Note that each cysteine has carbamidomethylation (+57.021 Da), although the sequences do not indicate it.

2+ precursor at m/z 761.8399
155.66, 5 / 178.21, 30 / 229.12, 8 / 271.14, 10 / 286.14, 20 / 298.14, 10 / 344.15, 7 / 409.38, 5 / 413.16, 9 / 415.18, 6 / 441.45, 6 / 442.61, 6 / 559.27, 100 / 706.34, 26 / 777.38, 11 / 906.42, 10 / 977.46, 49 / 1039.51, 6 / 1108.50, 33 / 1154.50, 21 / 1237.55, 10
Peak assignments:
- y5, 559.27
- y6 +F, 706.34
- y7 +A, 777.38
- y8 +E, 906.42
- y9 +A, 977.46
- y10 +M, 1108.50
- y11 +E, 1237.55
- b3 +ADV, 286.14
- b4 +E, 415.18
- int VE, 229.12
- int PAE, 298.14
Best candidate: ADVEMAEAFPAEDK (99%)
Precursor error: -0.3 ppm
Explained intensity: 73%
Bonds covered: 7 of 13
Protein: Uncharacterized protein LOC113501910 isoform X1 (LOC113501910, A0A7E5WED3)
Observed mass: 1521.665 Da
Order not shown by the fragments: A1-V3, P10-K14

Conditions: Species listed for the study: Spodoptera frugiperda and Trichoplusia ni. Conditions of this sample: strain: High Five; material: cells; extract: tryptic peptides, high pH reversed-phase prefractionated; method: MaxQuant Andromeda peak list, HCD FTMS. Digestion: trypsin. Charge deconvolution was applied to those fragments whose charge was readable.